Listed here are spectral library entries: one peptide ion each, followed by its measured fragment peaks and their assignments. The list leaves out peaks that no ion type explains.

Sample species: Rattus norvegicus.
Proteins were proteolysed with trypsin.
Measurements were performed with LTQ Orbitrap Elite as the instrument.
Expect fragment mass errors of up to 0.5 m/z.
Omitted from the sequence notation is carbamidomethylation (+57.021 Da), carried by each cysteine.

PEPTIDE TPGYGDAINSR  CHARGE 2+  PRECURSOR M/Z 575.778
175.14	1	y1
199.05	5	b2
238.12	5	b3-H2O
256.09	6	b3
262.12	2	y2
359.19	2	y3-NH3
376.18	13	y3
391.22	16	a4
401.28	4	b4-H2O
419.23	9	b4
458.26	5	b5-H2O
489.30	14	y4
525.29	100	y10^2
543.28	4	y5-NH3
591.25	5	b6
662.34	2	b7
675.38	17	y6
732.39	83	y7
733.29	6	y7 isotope
775.35	3	b8
895.45	21	y8
896.47	1	y8 isotope
952.49	39	y9
953.60	2	y9 isotope
1049.60	2	y10
Confidence: 0.99